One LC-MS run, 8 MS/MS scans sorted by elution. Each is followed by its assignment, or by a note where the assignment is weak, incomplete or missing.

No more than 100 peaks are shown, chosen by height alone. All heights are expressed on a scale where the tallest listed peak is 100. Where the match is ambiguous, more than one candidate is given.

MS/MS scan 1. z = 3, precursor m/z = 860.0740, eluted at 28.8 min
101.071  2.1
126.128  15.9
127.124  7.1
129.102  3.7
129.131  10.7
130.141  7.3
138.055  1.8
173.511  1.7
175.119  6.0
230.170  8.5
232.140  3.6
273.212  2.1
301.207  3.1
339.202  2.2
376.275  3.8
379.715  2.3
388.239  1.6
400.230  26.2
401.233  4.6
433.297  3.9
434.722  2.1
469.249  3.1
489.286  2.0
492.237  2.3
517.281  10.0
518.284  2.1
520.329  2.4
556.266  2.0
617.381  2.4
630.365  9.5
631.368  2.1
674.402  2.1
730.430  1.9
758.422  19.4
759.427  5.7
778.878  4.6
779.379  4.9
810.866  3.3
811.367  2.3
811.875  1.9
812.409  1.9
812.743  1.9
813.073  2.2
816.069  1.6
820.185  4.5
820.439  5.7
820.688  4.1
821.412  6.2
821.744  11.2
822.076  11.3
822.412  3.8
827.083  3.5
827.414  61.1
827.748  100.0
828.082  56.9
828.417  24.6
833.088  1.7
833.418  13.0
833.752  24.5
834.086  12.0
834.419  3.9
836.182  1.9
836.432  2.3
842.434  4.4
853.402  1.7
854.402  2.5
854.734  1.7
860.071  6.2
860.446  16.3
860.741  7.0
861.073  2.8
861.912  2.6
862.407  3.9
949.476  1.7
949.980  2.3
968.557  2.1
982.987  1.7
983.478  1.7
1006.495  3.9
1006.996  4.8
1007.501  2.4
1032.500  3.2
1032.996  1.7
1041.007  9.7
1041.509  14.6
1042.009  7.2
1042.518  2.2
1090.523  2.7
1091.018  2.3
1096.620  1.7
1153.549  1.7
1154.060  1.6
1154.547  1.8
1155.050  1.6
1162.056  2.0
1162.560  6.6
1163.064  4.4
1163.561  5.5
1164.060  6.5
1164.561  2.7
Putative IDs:
#1 [TMT6plex]-ASEIQPLQGTN[Deamidated]ENRENS[Phospho]PAGR | 0.50
#2 [TMT6plex]-ASEIQPLQGTNEN[Deamidated]RENS[Phospho]PAGR | 0.40
Fragment annotation for the leading candidate:
827.748 → parent-H3PO4+++ iso1
827.414 → parent-H3PO4+++
828.082 → parent-H3PO4+++ iso2
400.230 → y4
828.417 → parent-H3PO4+++ iso3
758.422 → b5
126.128 → reporter ion
1041.509 → b17-H3PO4++ iso1
129.131 → reporter ion
517.281 → b3
1041.007 → b17-H3PO4++
630.365 → b4
230.170 → cleaved tag
130.141 → reporter ion
1042.009 → b17-H3PO4++ iso2
127.124 → reporter ion
860.071 → parent+++
175.119 → y1
759.427 → b5 iso1
1006.996 → b16++ iso1
401.233 → y4 iso1
862.407 → y16-H3PO4++ iso1
1006.495 → b16++
232.140 → y2
469.249 → y5-H3PO4
301.207 → b1
1090.523 → y20-H3PO4++
861.912 → y16-H3PO4++
854.402 → parent-NH3+++
1007.501 → b16++ iso2
1091.018 → y20-H3PO4++ iso1
949.980 → b15++ iso1
1042.518 → b17-H3PO4++ iso3
339.202 → int IQP
101.071 → Imm-Q
631.368 → b4 iso1
968.557 → b7
434.722 → y8-H3PO4++
518.284 → b3 iso1
273.212 → a1
489.286 → a3
556.266 → y10-H3PO4++
730.430 → a5
854.734 → parent-NH3+++ iso1
949.476 → b15++
1096.620 → b8
388.239 → b2

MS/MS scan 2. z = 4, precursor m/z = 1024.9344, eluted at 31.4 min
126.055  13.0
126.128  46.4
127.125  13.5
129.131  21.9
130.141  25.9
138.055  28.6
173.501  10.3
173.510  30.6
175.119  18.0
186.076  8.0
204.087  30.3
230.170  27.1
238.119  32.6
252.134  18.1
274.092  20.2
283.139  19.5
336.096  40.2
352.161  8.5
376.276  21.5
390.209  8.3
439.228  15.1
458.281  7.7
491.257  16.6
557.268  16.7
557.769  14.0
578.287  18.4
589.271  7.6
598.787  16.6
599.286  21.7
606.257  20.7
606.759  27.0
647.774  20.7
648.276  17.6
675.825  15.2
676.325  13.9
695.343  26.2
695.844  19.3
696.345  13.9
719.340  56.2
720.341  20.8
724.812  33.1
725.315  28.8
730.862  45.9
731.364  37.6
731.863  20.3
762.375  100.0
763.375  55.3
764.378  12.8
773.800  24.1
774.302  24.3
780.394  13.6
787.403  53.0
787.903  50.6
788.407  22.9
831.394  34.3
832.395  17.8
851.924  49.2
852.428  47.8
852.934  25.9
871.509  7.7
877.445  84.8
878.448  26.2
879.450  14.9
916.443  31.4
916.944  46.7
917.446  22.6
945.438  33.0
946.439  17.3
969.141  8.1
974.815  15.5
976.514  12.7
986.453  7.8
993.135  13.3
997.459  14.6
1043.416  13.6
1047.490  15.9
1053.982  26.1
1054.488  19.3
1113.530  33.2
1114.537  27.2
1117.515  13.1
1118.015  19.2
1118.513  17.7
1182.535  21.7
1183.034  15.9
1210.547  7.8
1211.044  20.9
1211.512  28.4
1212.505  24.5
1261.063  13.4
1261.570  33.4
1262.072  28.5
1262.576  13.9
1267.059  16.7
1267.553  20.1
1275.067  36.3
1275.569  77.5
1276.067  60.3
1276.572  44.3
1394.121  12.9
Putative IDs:
#1 [TMT6plex]-GSETDGRDQTIALEEC[Carbamidomethyl]NQEGEPGT[Phospho]PANS[Phospho]PSSTSQR with an M+2 precursor | 0.99
Monoisotopic mass: 4093.7048 Da
Cleavages seen: 17 of 34
Fragment annotation:
762.375 → y7
1275.569 → b21++ iso1
1276.067 → b21++ iso2
719.340 → b5
763.375 → y7 iso1
787.403 → b13++
787.903 → b13++ iso1
851.924 → b14++
852.428 → b14++ iso1
916.944 → b15++ iso1
126.128 → reporter ion
730.862 → b12++
1276.572 → b21++ iso3
336.096 → int PGT[Phospho]
731.364 → b12++ iso1
1275.067 → b21++
831.394 → y8-H3PO4
1113.530 → y11-H3PO4
724.812 → y14-H3PO4++
945.438 → y9-H3PO4
916.443 → b15++
725.315 → y14-H3PO4++ iso1
1211.512 → y11
1114.537 → y11-H3PO4 iso1
230.170 → cleaved tag
606.759 → y11++ iso1
695.343 → b11++
852.934 → b14++ iso2
130.141 → reporter ion
1212.505 → y11 iso1
774.302 → y14++ iso1
773.800 → y14++
788.407 → b13++ iso2
917.446 → b15++ iso2
129.131 → reporter ion
1211.044 → b20++ iso1
720.341 → b5 iso1
606.257 → y11++
647.774 → y12-H3PO4++
731.863 → b12++ iso2
283.139 → int PAN
695.844 → b11++ iso1
1118.015 → b18++ iso1
578.287 → y5
175.119 → y1
832.395 → y8-H3PO4 iso1
1118.513 → b18++ iso2
648.276 → y12-H3PO4++ iso1
946.439 → y9-H3PO4 iso1
557.268 → y11-H3PO4++
491.257 → y4
1047.490 → b8
557.769 → y11-H3PO4++ iso1
696.345 → b11++ iso2
1043.416 → y9
127.125 → reporter ion
1117.515 → b18++
764.378 → y7 iso2
390.209 → y3
1210.547 → b20++

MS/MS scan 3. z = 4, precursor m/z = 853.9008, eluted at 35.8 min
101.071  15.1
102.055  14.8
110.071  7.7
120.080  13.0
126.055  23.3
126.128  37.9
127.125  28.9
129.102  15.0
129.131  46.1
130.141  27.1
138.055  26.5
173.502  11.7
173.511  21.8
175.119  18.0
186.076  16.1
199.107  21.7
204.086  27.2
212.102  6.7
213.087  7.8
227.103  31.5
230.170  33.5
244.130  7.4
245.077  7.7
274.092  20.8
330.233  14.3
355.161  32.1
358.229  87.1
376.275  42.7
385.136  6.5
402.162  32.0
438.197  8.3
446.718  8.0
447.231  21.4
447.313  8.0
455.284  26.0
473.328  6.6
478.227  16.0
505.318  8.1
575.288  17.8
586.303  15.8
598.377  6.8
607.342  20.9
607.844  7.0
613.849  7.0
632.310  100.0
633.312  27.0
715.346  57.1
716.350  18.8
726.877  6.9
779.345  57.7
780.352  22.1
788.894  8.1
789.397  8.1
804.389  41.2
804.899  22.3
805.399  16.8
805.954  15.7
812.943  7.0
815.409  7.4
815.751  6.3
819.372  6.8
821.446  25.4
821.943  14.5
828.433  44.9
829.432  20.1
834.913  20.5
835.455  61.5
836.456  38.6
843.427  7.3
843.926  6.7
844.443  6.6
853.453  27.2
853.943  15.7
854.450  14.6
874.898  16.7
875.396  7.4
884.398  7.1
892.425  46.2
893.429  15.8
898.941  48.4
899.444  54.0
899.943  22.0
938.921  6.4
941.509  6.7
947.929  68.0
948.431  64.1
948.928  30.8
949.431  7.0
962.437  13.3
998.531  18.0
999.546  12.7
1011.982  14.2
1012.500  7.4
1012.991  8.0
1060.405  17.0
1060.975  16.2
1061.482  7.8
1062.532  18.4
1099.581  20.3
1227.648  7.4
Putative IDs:
#1 [TMT6plex]-GAPPPGEPGLS[Phospho]HSGSEQPEQTGLLM[Oxidation]GGASGGAR with an M+1 precursor | 0.90
#2 [TMT6plex]-GAPPPGEPGLSHS[Phospho]GSEQPEQTGLLM[Oxidation]GGASGGAR with an M+1 precursor | 0.05
The fragments leave the site open.
Monoisotopic mass: 3410.5765 Da
Cleavages seen: 13 of 32
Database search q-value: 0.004
Fragment annotation for the leading candidate:
632.310 → y8
358.229 → b2
947.929 → b17++
948.431 → b17++ iso1
835.455 → b7
779.345 → y9
715.346 → y9-CH4SO
899.444 → b17-H3PO4++ iso1
898.941 → b17-H3PO4++
892.425 → y10
129.131 → reporter ion
828.433 → y10-CH4SO
836.456 → b7 iso1
126.128 → reporter ion
230.170 → cleaved tag
355.161 → int EQP
402.162 → int GSEQ
227.103 → int EP
948.928 → b17++ iso2
127.125 → reporter ion
130.141 → reporter ion
633.312 → y8 iso1
455.284 → b3
780.352 → y9 iso1
899.943 → b17-H3PO4++ iso2
199.107 → int EP-CO
447.231 → y5
834.913 → b16-H3PO4++
1099.581 → y13-CH4SO
829.432 → y10-CH4SO iso1
716.350 → y9-CH4SO iso1
1062.532 → y12
998.531 → y12-CH4SO
175.119 → y1
575.288 → y7
874.898 → b16-H2O++
1060.975 → b19++
478.227 → int PPPGE
893.429 → y10 iso1
101.071 → Imm-Q
102.055 → Imm-E
330.233 → a2
1011.982 → b19-H3PO4++
438.197 → int PGEPG
446.718 → y10++
1061.482 → b19++ iso1
110.071 → Imm-H
1227.648 → y14-CH4SO
875.396 → b16-H2O++ iso1
949.431 → b17++ iso3
726.877 → b14-H3PO4++
819.372 → b15++
941.509 → y11-CH4SO
938.921 → b17-H2O++

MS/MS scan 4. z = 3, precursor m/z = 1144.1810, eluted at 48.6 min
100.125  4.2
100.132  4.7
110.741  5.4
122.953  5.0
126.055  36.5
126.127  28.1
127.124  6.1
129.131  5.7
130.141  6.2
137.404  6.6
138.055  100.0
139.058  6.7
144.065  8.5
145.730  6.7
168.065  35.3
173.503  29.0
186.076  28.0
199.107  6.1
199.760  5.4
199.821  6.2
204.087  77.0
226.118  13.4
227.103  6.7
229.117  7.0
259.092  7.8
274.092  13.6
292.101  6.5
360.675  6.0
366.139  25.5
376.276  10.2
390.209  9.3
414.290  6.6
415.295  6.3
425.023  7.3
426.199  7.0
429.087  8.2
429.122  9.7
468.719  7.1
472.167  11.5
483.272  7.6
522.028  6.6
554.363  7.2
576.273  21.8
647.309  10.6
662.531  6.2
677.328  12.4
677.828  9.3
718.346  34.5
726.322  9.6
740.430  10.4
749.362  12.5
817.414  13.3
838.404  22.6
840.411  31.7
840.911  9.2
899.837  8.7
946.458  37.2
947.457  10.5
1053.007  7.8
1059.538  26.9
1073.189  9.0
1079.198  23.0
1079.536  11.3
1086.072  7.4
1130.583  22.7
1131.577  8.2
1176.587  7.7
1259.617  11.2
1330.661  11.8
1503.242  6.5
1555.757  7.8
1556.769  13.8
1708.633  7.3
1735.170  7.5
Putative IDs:
#1 [TMT6plex]-RVS[Phospho]GEPQQS[Phospho]GDGSLSPQ[Deamidated]AEAIEVAAGESAGR | 0.50
#2 [TMT6plex]-RVS[Phospho]GEPQQ[Deamidated]S[Phospho]GDGSLSPQAEAIEVAAGESAGR | 0.25
#3 [TMT6plex]-RVS[Phospho]GEPQQSGDGSLS[Phospho]PQAEAIEVAAGESAGR with an M+1 precursor | 0.10
Fragment annotation for the leading candidate:
946.458 → y10
718.346 → y8
126.127 → reporter ion
1059.538 → y11
1130.583 → y12
838.404 → b5
576.273 → y6
1556.769 → y16
817.414 → y9
1330.661 → y14
1259.617 → y13
647.309 → y7
947.457 → y10 iso1
740.430 → b5-H3PO4
390.209 → y4
1131.577 → y12 iso1
483.272 → b7-H3PO4++
554.363 → b3-H3PO4
130.141 → reporter ion
127.124 → reporter ion
129.131 → reporter ion

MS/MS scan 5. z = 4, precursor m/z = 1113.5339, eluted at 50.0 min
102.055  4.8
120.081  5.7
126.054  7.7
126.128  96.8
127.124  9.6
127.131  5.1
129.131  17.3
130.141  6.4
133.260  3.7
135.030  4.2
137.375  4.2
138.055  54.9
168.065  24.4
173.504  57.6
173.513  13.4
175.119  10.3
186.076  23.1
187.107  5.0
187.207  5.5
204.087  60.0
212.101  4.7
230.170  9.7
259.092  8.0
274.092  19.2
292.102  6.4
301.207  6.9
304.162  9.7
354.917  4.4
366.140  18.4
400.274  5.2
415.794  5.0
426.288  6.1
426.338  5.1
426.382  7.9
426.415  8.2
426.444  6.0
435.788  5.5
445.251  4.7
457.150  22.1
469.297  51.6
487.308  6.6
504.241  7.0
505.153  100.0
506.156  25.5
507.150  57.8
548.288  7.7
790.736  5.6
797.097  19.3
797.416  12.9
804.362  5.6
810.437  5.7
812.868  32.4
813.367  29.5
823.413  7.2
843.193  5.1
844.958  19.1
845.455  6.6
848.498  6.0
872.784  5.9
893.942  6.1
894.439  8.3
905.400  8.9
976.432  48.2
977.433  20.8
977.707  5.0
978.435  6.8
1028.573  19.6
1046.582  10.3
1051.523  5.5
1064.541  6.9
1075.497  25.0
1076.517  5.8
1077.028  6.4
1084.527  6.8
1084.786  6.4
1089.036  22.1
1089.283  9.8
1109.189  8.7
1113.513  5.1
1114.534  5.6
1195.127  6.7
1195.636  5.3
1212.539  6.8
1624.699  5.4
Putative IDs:
#1 [TMT6plex]-AVS[Phospho]PPHLDGPPSPRS[Phospho]PVIGSEVFLPNSNHVASGAGEAEER with an M+1 precursor | 0.35
#2 [TMT6plex]-AVSPPHLDGPPS[Phospho]PRS[Phospho]PVIGSEVFLPNSNHVASGAGEAEER with an M+1 precursor | 0.30
#3 [TMT6plex]-AVS[Phospho]PPHLDGPPS[Phospho]PRSPVIGSEVFLPNSNHVASGAGEAEER with an M+1 precursor | 0.15
The fragments leave the site open.
Fragment annotation for the leading candidate:
126.128 → reporter ion
469.297 → b3-H3PO4
976.432 → y10
812.868 → y16++
813.367 → y16++ iso1
1075.497 → y11
1089.036 → b18-NH3++
977.433 → y10 iso1
1028.573 → b8-H3PO4
129.131 → reporter ion
175.119 → y1
304.162 → y2
230.170 → cleaved tag
127.124 → reporter ion
905.400 → y9
894.439 → b15-H3PO4++ iso1
504.241 → y4
301.207 → b1
978.435 → y10 iso2
130.141 → reporter ion
893.942 → b15-H3PO4++
810.437 → b14-H3PO4++
120.081 → Imm-F
804.362 → y16-NH3++
400.274 → b2
127.131 → reporter ion
102.055 → Imm-E

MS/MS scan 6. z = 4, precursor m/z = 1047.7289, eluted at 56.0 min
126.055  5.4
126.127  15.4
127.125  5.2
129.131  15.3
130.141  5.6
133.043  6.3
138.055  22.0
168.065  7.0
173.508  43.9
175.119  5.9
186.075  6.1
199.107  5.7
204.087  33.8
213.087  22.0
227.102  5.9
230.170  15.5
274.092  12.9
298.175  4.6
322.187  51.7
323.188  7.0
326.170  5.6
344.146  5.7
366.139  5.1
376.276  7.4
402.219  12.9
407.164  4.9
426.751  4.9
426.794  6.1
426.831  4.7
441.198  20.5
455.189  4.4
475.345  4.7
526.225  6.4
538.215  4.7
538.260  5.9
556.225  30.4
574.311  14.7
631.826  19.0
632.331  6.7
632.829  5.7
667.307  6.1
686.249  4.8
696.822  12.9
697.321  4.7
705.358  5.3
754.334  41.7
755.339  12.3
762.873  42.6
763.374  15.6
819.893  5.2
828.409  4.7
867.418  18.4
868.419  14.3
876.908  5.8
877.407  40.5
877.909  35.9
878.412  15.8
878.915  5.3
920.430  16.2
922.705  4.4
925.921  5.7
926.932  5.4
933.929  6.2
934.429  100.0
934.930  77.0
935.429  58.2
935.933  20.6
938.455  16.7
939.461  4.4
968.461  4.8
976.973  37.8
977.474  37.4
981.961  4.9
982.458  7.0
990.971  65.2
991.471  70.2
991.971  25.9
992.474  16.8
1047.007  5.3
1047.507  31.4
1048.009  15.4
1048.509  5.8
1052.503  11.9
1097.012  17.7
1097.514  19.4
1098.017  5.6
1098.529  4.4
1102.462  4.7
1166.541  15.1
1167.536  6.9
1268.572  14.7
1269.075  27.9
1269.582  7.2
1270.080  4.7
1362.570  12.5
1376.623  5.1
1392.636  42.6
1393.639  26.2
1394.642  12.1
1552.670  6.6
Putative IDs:
#1 [TMT6plex]-GDIC[Carbamidomethyl]K[TMT6plex]DDFDNDNIPDIDDVC[Carbamidomethyl]PENNAISETDFR with an M+1 precursor | 0.99
Monoisotopic mass: 4185.8785 Da
Cleavages seen: 22 of 31
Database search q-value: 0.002
Fragment annotation:
934.429 → b12++
934.930 → b12++ iso1
991.471 → b13++ iso1
990.971 → b13++
935.429 → b12++ iso2
322.187 → y2
1392.636 → y12
762.873 → b9++
754.334 → y6
877.407 → b11++
877.909 → b11++ iso1
556.225 → int PDIDD
1269.075 → b18++ iso1
1393.639 → y12 iso1
991.971 → b13++ iso2
213.087 → int PD
935.933 → b12++ iso3
441.198 → int PDID
1097.514 → b15++ iso1
631.826 → b7++
867.418 → y7
1097.012 → b15++
992.474 → b13++ iso3
938.455 → y8
878.412 → b11++ iso2
763.374 → b9++ iso1
230.170 → cleaved tag
126.127 → reporter ion
129.131 → reporter ion
1166.541 → y10
574.311 → b6++
1268.572 → b18++
868.419 → y7 iso1
696.822 → y12++
402.219 → b2
755.339 → y6 iso1
1394.642 → y12 iso2
1052.503 → y9
1269.582 → b18++ iso2
323.188 → y2 iso1
982.458 → b13-NH3++
1167.536 → y10 iso1
632.331 → b7++ iso1
1552.670 → y13
526.225 → int PENNA
133.043 → Imm-C(cam)
667.307 → y5
175.119 → y1
227.102 → int PE
538.260 → y4
925.921 → b12-NH3++
199.107 → int PE-CO
632.829 → b7++ iso2
344.146 → int DID
326.170 → int IPD
1098.017 → b15++ iso2
130.141 → reporter ion
878.915 → b11++ iso3
705.358 → b8++
127.125 → reporter ion
819.893 → b10++
981.961 → b13-H2O++
1270.080 → b18++ iso3
697.321 → y12++ iso1
455.189 → int PENN
939.461 → y8 iso1

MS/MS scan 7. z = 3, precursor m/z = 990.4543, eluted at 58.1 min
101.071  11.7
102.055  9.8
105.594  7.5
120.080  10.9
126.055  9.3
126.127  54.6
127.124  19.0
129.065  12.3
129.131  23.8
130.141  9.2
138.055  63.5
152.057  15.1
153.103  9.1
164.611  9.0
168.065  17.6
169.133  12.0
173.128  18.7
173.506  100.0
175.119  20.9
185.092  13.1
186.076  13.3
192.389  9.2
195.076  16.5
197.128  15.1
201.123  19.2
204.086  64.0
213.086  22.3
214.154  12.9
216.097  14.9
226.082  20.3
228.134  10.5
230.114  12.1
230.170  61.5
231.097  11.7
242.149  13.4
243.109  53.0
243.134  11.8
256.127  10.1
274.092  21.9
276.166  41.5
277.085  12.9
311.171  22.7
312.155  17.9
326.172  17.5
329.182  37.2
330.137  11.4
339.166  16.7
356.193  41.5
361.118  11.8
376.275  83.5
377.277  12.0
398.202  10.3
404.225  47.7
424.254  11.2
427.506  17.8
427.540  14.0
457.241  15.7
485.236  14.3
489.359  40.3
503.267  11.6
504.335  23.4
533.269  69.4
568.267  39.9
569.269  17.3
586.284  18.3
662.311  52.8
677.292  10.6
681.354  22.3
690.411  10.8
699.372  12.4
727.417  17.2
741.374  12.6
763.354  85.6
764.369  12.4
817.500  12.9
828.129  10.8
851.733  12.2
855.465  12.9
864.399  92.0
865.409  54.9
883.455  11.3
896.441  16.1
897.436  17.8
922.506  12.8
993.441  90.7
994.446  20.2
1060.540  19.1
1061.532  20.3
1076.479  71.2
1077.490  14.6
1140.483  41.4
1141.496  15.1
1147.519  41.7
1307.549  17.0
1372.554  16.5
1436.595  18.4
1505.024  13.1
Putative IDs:
#1 ETLNQLQSLQNSLEC[Carbamidomethyl]AM[Oxidation]ETTEEQTR | 0.99
Monoisotopic mass: 2968.3390 Da
Cleavages seen: 12 of 24
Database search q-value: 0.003
Fragment annotation:
864.399 → y7
993.441 → y8
763.354 → y6
1076.479 → y9-CH4SO
533.269 → y4
865.409 → y7 iso1
126.127 → reporter ion
662.311 → y5
404.225 → y3
1147.519 → y10-CH4SO
356.193 → int LNQ
276.166 → y2
1140.483 → y9
568.267 → b5-H2O
329.182 → int TLN
129.131 → reporter ion
311.171 → int TLN-H2O
681.354 → b6-H2O
213.086 → b2-H2O
175.119 → y1
994.446 → y8 iso1
127.124 → reporter ion
1436.595 → y12-CH4SO
586.284 → b5
897.436 → b8-NH3
326.172 → b3-H2O
569.269 → b5-H2O iso1
1307.549 → y11-CH4SO
896.441 → b8-H2O
457.241 → int TLNQ
1141.496 → y9 iso1
1077.490 → y9-CH4SO iso1
699.372 → b6
361.118 → int EC[Carbamidomethyl]A
101.071 → Imm-Q
231.097 → b2
102.055 → a1
130.141 → reporter ion

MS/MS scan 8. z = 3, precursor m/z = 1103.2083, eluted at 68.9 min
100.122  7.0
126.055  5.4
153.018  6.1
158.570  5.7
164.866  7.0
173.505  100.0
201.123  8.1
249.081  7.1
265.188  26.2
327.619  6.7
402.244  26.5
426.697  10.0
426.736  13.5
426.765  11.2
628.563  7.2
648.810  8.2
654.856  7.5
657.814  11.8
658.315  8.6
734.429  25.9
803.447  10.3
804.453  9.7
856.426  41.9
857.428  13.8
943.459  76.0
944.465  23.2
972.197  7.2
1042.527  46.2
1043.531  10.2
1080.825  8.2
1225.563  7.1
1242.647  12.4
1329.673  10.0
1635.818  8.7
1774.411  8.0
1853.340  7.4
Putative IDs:
#1 [TMT6plex]-IYIDS[Phospho]PTNTSISAASFSSLVSPQGGDGVAR with an M+1 precursor | 0.80
Fragment annotation:
943.459 → y10
1042.527 → y11
856.426 → y9
402.244 → y4
734.429 → b4
944.465 → y10 iso1
857.428 → y9 iso1
1242.647 → y13
803.447 → b5-H3PO4
1043.531 → y11 iso1
1329.673 → y14
804.453 → b5-H3PO4 iso1
201.123 → int SI

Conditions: The sample comes from Homo sapiens. Phosphoproteomic comparison of non-functioning pituitary neuroendocrine tumours grouped as non-invasive/non-recurrent, invasive and recurrent, aiming to find phosphorylation markers of recurrence after surgery. Tumour lysates were pooled per subgroup, TMT 4-plex labelled, combined, fractionated into 12 fractions and each fraction run in duplicate. Experimental condition: material: pituitary tumour tissue; clinical group: non-functioning pituitary tumour; extract: TiO2 phosphopeptide enrichment; tmt channels: non-invasive/non-recurrent (126), invasive (127, 129), recurrent (130); fraction: bRPLC fraction 8. Cleaved with trypsin. The instrument in this experiment was LTQ Orbitrap; ions were fragmented by HCD.